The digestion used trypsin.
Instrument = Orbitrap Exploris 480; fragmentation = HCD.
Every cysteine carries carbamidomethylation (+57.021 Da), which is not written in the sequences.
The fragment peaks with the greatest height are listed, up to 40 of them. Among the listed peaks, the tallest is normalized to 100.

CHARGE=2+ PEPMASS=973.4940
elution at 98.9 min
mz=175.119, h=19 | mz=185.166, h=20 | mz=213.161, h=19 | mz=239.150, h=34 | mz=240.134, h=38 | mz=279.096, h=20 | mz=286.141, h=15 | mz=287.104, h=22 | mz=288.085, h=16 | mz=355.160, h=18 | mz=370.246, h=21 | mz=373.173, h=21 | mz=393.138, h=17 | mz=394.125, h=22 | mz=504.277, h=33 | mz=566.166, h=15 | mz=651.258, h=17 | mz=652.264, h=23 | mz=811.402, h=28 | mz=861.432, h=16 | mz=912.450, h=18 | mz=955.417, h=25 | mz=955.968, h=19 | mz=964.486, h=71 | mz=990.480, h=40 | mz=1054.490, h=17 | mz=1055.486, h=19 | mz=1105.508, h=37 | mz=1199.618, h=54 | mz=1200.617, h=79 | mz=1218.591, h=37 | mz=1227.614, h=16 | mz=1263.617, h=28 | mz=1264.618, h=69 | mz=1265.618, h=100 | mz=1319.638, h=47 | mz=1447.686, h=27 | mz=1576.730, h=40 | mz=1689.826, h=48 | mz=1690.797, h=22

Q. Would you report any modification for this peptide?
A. None to report.

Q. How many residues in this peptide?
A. It contains 16 residues.

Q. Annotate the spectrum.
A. 175.119 (y1 +R) | 504.277 (y4 +SLE) | 861.432 (y7 +LED) | 990.480 (y8 +E) | 1105.508 (y9 +D) | 1218.591 (y10 +L) | 1319.638 (y11 +T) | 1447.686 (y12 +Q) | 1576.730 (y13 +E) | 1689.826 (y14 +L) | 370.246 (b3 +QKL) | 239.150 (b2-H2O) | 240.134 (b2-NH3) | 964.486 (parent-H2O++)

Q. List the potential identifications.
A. QKLEQTLDELEDSLER - very high, 99%

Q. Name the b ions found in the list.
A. b3.

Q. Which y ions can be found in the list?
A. y1, y4, y7, y8, y9, y10, y11, y12, y13 and y14.

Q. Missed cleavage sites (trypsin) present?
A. 1: after K2.

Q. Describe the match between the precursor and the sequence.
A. Calculated m/z: 973.4893; error: +4.8 ppm.